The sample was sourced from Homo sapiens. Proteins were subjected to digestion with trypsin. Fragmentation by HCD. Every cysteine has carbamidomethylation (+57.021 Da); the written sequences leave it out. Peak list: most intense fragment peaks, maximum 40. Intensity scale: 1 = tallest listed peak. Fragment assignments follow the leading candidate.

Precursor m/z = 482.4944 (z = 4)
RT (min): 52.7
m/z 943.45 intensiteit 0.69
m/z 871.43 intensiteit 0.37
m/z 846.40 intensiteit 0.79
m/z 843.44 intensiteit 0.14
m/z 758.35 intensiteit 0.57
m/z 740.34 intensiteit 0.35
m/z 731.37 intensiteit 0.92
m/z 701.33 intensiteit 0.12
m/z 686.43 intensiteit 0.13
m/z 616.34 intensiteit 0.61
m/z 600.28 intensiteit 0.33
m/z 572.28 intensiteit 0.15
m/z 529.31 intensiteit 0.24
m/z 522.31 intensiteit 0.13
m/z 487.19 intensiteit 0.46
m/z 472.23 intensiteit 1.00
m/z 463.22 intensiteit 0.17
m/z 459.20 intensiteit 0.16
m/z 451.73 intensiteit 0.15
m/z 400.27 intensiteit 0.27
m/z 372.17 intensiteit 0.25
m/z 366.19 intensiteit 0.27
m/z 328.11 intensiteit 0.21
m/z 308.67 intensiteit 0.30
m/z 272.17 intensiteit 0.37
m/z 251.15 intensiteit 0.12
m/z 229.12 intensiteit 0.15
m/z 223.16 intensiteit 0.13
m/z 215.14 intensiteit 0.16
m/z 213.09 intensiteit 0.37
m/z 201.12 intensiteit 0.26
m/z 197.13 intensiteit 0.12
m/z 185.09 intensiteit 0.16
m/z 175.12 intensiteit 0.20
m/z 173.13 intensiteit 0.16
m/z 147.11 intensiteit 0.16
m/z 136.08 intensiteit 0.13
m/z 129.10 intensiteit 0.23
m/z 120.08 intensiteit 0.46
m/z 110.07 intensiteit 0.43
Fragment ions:
  175.12 y1+ +R
  272.17 y2+ +P
  400.27 y3+ +K
  529.31 y4+ +E
  616.34 y5+ +S
  308.67 y5++
  731.37 y6+ +N[Deamidated]
  366.19 y6++
  846.40 y7+ +D
  943.45 y8+ +P
  472.23 y8++
  229.12 b2+ +ID
  463.22 b4+ +SF
  600.28 b5+ +H
  871.43 b8+ +ITG
  201.12 a2+
  572.28 a5+
  843.44 a8+
  185.09 PD-CO internal
  197.13 IT-H2O internal
  213.09 PD internal
  215.14 IT internal
  223.16 HI-CO internal
  251.15 HI internal
  328.11 PDN[Deamidated] internal
  372.17 SFH internal
  487.19 DSFH internal
  110.07 imm(H)
  120.08 imm(F)
Ranked matches:
1) IDSFHITGLPDN[Deamidated]SEKPR: 0.99
Modified residues: deamidation on N12; Molecular formula: C84H131N23O29; Calculated monoisotopic mass: 1925.9483 Da; Precursor mass error: +0.1 ppm; Share of listed intensity explained: 81%; Protein: Intermembrane lipid transfer protein VPS13A (VPS13A, Q96RL7); Species: Homo sapiens; Measured neutral mass: 1925.948 Da; Stretches of unproven order: I1-D2, S3-F4, I6-G8